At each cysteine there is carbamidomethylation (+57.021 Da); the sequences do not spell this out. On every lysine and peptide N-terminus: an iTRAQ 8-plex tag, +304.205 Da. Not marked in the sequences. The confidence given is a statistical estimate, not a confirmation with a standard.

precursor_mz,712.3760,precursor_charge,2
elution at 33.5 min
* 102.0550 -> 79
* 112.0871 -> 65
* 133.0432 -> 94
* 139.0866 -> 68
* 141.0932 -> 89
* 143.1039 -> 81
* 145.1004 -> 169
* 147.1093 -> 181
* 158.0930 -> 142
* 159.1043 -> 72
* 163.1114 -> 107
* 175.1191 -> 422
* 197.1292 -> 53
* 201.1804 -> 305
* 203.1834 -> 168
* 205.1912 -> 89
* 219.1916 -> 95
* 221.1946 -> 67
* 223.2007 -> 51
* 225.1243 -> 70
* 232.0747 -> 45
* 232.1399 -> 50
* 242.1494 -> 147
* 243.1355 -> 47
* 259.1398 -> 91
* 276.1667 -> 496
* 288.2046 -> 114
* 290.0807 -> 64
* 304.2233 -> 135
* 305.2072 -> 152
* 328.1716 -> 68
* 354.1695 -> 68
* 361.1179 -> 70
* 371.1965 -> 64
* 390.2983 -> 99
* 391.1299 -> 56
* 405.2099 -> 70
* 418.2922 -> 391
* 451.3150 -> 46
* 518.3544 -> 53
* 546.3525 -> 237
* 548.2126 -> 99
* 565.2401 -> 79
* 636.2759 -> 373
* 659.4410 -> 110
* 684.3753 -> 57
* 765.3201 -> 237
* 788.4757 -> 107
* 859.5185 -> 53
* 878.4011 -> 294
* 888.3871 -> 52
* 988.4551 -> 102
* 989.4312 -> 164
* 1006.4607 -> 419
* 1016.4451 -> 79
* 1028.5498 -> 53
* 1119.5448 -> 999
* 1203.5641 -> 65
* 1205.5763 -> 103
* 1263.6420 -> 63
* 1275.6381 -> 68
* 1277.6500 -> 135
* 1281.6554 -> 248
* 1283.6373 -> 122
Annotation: 175.1191 [y1], 276.1667 [y2], 405.2099 [y3], 565.2401 [y4], 636.2759 [y5], 765.3201 [y6], 878.4011 [y7], 1006.4607 [y8], 418.2922 [b1], 546.3525 [b2], 659.4410 [b3], 788.4757 [b4], 859.5185 [b5], 158.0930 [y1-NH3], 259.1398 [y2-NH3], 548.2126 [y4-NH3], 988.4551 [y8-H2O], 989.4312 [y8-NH3], 390.2983 [a1], 518.3544 [a2], 225.1243 [LE-H2O internal], 232.0747 [AC internal], 242.1494 [QL internal], 243.1355 [LE internal], 290.0807 [CE internal], 361.1179 [EAC internal], 391.1299 [CET internal], 102.0550 [imm. E], 112.0871 [imm. R-NH3], 133.0432 [imm. C(cam)]
Best candidate: LQLEACETR, probability 99%
Mods: only the fixed ones | Elemental formula: C52[13C]7H102N17[15N]O20S | Monoisotopic mass: 1422.7444 Da | Mass error: -4.9 ppm | Precursor neutral mass: 1422.737 Da | Order taken from the database: none

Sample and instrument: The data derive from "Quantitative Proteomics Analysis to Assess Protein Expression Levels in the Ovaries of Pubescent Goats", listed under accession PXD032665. This one is from Capra hircus. The sample: strain: Anhui white goat; material: ovary; itraq mix: prepubertal and pubertal ovaries. Protease used: trypsin. The peptides were measured on Q Exactive HF.